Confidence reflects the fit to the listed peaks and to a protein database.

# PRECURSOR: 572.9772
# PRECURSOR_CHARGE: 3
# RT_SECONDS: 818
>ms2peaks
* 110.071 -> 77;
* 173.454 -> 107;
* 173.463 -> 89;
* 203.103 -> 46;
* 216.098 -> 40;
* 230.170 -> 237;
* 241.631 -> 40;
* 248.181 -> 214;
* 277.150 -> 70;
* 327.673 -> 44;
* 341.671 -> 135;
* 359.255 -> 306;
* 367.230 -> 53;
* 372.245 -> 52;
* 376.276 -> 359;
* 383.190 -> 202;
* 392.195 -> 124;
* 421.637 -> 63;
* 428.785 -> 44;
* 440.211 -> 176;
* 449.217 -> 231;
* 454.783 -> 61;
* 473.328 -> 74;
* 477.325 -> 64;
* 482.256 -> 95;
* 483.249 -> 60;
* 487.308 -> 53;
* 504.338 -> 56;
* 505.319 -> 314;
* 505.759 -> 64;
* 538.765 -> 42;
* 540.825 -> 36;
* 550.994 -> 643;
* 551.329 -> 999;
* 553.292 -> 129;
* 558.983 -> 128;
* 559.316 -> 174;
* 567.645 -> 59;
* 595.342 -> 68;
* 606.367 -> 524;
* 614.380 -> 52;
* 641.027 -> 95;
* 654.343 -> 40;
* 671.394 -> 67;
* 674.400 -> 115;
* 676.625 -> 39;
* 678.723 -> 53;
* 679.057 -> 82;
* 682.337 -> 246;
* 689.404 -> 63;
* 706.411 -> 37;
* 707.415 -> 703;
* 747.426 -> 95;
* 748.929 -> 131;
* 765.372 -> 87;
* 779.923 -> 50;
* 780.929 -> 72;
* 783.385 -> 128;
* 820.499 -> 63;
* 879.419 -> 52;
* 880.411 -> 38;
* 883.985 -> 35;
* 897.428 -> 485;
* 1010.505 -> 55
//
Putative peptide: (tmt)-HDAETNITTEK(tmt) (confidence 0.99)
PTMs: a TMT 6/10/11-plex tag on the N-terminus and a TMT 6/10/11-plex tag on K11 | Calculated mass: 1715.9096 Da | Explained intensity: 53% | Backbone bonds with an ion: 10 of 10 | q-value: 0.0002 | From protein: Kinesin-like protein KIF1A (KIF1A, Q12756) | Organism: Homo sapiens
Peak identities:
707.415	y4
606.367	y3
897.428	b6
376.276	y1
505.319	y2
682.337	b4
230.170	cleaved tag
449.217	b6++
383.190	b5-H2O++
440.211	b6-H2O++
341.671	b4++
553.292	b3
783.385	b5
392.195	b5++
482.256	b2
765.372	b5-H2O
110.071	Imm-H
277.150	b3++
505.759	b7++
820.499	y5
689.404	y4-H2O
1010.505	b7
367.230	b1
487.308	y2-H2O
879.419	b6-H2O
203.103	internal TT
216.098	internal TN
654.343	a4
241.631	b2++

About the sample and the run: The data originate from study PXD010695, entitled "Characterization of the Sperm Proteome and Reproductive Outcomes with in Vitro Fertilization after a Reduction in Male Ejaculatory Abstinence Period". Sample organism: Homo sapiens. Sample details: material: sperm from semen; clinical group: normal. Peptides were produced with trypsin as the protease. Peptides were fragmented with HCD and the spectra were recorded on Orbitrap Fusion.